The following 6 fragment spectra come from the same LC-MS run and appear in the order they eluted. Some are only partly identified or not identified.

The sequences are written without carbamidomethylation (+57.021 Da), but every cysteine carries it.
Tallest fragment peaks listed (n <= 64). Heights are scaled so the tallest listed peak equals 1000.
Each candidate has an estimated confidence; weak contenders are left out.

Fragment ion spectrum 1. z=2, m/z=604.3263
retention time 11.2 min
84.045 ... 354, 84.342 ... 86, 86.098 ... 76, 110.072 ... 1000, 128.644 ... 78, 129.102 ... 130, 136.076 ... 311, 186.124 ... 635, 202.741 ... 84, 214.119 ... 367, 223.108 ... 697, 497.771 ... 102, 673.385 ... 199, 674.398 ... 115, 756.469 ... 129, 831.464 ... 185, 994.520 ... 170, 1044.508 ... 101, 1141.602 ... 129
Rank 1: NVYLNATERK
Est. probability: 0.60
Assignments: E-H2O immonium at 84.045, L/I immonium at 86.098, y_1-H2O at 129.102, Y immonium at 136.076, a_2 at 186.124, b_2 at 214.119, y_8++ at 497.771, y_7 at 831.464, y_8 at 994.520, b_9-NH3 at 1044.508

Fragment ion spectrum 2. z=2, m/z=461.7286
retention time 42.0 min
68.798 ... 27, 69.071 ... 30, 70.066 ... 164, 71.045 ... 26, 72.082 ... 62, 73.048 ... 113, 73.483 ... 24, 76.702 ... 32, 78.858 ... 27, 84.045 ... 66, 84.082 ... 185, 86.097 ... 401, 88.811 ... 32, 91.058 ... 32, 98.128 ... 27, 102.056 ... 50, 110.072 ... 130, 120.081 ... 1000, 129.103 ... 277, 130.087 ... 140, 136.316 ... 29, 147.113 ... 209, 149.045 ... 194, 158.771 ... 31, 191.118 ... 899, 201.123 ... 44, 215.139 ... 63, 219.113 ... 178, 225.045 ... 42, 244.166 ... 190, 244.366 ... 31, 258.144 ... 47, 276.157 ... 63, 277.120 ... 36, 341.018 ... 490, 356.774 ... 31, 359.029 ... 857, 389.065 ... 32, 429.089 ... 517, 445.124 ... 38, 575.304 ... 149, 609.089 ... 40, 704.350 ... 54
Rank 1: AFELGEEK
Est. probability: 0.40
Other possibilities: AFEIGEEK (confidence 0.20)
Assignments (top candidate): E-H2O immonium at 84.045, K-NH3 immonium at 84.082, L/I immonium at 86.097, E immonium at 102.056, F immonium at 120.081, y_1-H2O at 129.103, y_1-NH3 at 130.087, y_1 at 147.113, a_2 at 191.118, b_2 at 219.113, y_2-H2O at 258.144, y_2 at 276.157, internal FE at 277.120, y_5 at 575.304, y_6 at 704.350

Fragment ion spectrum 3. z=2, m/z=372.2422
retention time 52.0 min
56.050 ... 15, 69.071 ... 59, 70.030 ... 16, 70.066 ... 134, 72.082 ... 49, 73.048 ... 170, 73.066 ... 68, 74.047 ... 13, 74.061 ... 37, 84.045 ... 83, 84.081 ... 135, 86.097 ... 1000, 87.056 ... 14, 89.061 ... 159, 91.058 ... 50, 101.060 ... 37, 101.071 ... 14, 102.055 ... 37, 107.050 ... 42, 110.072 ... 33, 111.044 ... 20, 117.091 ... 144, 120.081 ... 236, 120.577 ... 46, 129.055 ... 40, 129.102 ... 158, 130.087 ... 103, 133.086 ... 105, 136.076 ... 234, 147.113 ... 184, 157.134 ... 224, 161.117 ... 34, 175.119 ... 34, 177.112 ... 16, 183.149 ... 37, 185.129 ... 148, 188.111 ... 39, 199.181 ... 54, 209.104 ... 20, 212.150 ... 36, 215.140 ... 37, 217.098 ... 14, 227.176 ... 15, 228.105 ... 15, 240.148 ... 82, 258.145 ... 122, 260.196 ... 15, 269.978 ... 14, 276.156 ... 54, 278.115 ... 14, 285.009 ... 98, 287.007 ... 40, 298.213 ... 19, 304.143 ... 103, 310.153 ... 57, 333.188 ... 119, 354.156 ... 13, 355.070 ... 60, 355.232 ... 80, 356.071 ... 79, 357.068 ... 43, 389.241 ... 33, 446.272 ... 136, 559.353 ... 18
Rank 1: IAIITGR
Est. probability: 0.25
Assignments: T immonium at 74.061, L/I immonium at 86.097, a_2 at 157.134, y_1 at 175.119, b_2 at 185.129, b_3 at 298.213, y_3 at 333.188, y_4 at 446.272, y_5 at 559.353

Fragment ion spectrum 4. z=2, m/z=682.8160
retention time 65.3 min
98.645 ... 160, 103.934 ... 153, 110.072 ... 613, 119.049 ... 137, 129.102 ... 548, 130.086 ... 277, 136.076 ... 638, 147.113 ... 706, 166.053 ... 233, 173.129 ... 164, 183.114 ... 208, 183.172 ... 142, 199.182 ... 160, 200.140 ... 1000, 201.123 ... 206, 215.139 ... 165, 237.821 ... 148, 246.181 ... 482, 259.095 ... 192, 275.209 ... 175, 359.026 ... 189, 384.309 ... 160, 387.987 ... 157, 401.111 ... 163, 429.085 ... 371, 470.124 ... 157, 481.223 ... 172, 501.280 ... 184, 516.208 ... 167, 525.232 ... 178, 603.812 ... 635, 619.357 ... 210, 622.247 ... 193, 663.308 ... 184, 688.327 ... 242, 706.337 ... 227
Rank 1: unassigned

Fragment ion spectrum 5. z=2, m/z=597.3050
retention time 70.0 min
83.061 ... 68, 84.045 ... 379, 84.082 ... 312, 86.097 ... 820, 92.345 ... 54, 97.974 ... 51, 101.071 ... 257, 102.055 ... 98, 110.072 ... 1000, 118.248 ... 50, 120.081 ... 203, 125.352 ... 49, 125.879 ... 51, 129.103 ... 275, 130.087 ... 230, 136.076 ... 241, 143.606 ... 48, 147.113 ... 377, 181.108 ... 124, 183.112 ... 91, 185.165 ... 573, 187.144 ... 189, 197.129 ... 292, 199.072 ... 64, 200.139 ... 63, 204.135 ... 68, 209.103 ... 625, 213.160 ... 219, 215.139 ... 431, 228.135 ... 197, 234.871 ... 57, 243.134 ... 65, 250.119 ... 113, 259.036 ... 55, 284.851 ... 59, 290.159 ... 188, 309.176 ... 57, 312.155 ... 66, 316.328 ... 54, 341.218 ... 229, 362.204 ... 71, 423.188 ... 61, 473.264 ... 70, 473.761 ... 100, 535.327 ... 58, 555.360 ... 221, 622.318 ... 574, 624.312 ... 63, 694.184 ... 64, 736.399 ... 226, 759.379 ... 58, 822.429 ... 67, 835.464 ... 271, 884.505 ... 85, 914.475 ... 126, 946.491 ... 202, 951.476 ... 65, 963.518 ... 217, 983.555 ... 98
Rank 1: ELESLPYSQK
Est. probability: 0.65
Assignments: E-H2O immonium at 84.045, K-NH3 immonium at 84.082, L/I immonium at 86.097, Q immonium at 101.071, a_1 at 102.055, y_1-H2O at 129.103, y_1-NH3 at 130.087, Y immonium at 136.076, y_1 at 147.113, a_2 at 215.139, b_2 at 243.134, y_3 at 362.204, y_5 at 622.318, y_7 at 822.429, y_8 at 951.476

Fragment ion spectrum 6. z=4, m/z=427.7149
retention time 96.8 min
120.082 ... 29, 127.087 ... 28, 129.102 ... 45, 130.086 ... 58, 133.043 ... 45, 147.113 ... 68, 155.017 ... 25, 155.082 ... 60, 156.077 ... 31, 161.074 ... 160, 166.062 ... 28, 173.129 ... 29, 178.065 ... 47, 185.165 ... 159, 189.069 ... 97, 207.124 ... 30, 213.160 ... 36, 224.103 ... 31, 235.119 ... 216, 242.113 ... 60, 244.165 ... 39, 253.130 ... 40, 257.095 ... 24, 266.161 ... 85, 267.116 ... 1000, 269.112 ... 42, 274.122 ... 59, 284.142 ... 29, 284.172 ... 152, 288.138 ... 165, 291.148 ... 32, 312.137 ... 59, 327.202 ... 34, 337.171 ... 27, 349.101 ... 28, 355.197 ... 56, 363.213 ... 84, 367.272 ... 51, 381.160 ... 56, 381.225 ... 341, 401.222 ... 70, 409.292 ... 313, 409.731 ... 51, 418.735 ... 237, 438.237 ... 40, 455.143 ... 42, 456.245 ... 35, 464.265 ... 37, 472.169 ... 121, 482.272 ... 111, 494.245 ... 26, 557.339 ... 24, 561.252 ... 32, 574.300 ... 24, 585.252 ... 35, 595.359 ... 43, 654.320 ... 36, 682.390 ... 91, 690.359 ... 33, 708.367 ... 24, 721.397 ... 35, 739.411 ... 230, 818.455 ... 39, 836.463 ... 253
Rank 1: no reliable match

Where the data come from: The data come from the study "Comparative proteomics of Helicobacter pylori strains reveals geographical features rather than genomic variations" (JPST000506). Recorded for this sample: organism: Helicobacter pylori. Protein digestion was performed with trypsin.